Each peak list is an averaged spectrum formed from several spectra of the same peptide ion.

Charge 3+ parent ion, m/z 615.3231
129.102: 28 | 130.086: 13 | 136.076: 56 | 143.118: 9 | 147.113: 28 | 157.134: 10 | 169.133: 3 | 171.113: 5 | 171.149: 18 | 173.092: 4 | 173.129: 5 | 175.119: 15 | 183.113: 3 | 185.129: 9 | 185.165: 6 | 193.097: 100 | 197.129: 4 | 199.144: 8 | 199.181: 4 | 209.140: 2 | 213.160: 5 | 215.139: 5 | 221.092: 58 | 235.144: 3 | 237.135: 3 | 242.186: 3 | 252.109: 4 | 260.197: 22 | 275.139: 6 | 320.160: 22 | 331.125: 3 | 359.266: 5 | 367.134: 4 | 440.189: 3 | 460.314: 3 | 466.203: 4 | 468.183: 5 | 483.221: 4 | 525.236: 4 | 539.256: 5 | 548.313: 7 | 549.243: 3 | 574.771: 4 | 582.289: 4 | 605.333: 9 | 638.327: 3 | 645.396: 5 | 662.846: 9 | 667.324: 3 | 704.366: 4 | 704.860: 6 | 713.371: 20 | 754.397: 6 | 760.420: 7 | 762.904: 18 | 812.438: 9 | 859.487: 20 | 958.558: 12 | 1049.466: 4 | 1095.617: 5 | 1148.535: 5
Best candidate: GYVVTN(deam)NHVVDNATVIK
Confidence in the match: 80%
Other possibilities: GYVVTNN(deam)HVVDNATVIK (prob. 15%)
Organism: Escherichia coli
Annotation for the first candidate: 129.102 = y1-H2O; 130.086 = y1-NH3; 136.076 = Y immonium; 147.113 = y1; 171.149 = internal VV-CO; 173.092 = internal AT; 185.165 = internal VI-CO; 193.097 = a2; 199.144 = internal VV; 209.140 = internal HV-CO; 213.160 = internal VI; 221.092 = b2; 237.135 = internal HV; 242.186 = y2-H2O; 252.109 = internal NH; 260.197 = y2; 320.160 = b3; 331.125 = internal TN(deam)N; 359.266 = y3; 367.134 = internal N(deam)NH; 460.314 = y4; 466.203 = internal N(deam)NHV; 468.183 = internal TN(deam)NH; 548.313 = y10(2+); 605.333 = y11(2+); 645.396 = y6; 662.846 = y12(2+); 704.366 = y13-H2O(2+); 704.860 = y13-NH3(2+); 713.371 = y13(2+); 754.397 = y14-NH3(2+); 760.420 = y7; 762.904 = y14(2+); 812.438 = y15(2+); 859.487 = y8; 958.558 = y9; 1095.617 = y10

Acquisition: The sample is from Escherichia coli. Fragmentation type: HCD.